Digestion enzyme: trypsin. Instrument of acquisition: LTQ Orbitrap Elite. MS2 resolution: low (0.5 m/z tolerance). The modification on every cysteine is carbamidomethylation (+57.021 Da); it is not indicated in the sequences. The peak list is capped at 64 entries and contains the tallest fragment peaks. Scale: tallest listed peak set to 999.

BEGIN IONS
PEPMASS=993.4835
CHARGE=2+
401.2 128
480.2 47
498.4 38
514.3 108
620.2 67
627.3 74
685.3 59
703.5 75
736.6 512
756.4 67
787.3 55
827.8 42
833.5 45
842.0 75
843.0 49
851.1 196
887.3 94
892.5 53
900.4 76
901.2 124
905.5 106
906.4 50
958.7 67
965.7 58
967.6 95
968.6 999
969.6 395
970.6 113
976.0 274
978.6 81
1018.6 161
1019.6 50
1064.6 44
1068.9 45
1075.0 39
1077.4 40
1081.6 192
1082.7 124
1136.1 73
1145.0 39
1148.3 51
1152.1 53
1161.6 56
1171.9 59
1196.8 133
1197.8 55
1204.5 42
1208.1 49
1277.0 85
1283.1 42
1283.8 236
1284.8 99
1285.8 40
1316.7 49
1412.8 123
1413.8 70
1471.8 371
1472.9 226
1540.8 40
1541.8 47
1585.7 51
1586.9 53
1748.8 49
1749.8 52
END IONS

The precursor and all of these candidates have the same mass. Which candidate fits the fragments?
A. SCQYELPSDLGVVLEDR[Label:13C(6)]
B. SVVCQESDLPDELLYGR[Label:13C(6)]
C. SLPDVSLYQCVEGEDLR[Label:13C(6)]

Choice B (SVVCQESDLPDELLYGR[Label:13C(6)]).

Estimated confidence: secure, 99%
What each peak is: 401.2 -> y3, 514.3 -> y4, 627.3 -> y5, 756.4 -> y6, 968.6 -> y8, 1081.6 -> y9, 1196.8 -> y10, 1283.8 -> y11, 1412.8 -> y12, 1540.8 -> y13, 851.1 -> y14²⁺, 703.5 -> b6, 905.5 -> b8, 1018.6 -> b9, 1585.7 -> b14, 1748.8 -> b15, 1064.6 -> y9-NH3, 685.3 -> b6-H2O, 887.3 -> b8-H2O, 906.4 -> b8 isotope, 969.6 -> y8 isotope, 1019.6 -> b9 isotope, 1082.7 -> y9 isotope, 1197.8 -> y10 isotope, 1284.8 -> y11 isotope, 1413.8 -> y12 isotope, 1541.8 -> y13 isotope, 1586.9 -> b14 isotope, 1749.8 -> b15 isotope